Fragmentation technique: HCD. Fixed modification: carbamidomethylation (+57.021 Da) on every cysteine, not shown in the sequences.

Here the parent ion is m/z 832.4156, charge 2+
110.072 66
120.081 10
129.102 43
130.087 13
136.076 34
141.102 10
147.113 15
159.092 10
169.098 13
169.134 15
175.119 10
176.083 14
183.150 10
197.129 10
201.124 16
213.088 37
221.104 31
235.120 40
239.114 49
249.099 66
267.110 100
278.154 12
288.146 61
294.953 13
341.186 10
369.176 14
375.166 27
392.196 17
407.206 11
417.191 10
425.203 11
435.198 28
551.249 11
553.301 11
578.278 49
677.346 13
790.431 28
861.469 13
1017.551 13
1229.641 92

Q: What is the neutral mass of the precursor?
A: By the relation M = (m/z − 1.00728) × 2, M is 1662.817 Da.

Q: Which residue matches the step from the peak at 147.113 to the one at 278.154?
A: Here the gap is 131.041, a match for methionine (M) with its residue mass of 131.040.

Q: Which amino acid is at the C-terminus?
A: That is lysine (K).

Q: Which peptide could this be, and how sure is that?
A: {"APHEPDGVALVWNMK": 0.99}

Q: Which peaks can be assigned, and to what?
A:
  267.110 int HE
  1229.641 y11
  110.072 imm(H)
  249.099 int HE-H2O
  288.146 b3-H2O
  239.114 int HE-CO
  578.278 y4
  129.102 y1-H2O
  235.120 int PH
  213.088 int PD
  790.431 y6
  435.198 b4
  375.166 y3-NH3
  392.196 y3
  147.113 y1
  369.176 int PDGV
  130.087 y1-NH3
  1017.551 y9
  169.098 b2
  677.346 y5
  861.469 y7
  278.154 y2
  553.301 int PDGVAL
  407.206 a4
  141.102 a2
  417.191 b4-H2O
  159.092 imm(W)

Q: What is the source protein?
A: Cytoplasmic dynein 1 intermediate chain 2 (DYNC1I2, Q13409), residues 305 to 319 (shared; other genes: 1).

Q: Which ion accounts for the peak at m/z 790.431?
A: The annotation at m/z 790.431 is y6, which stands for the last 6 residues (LVWNMK), charge 1+.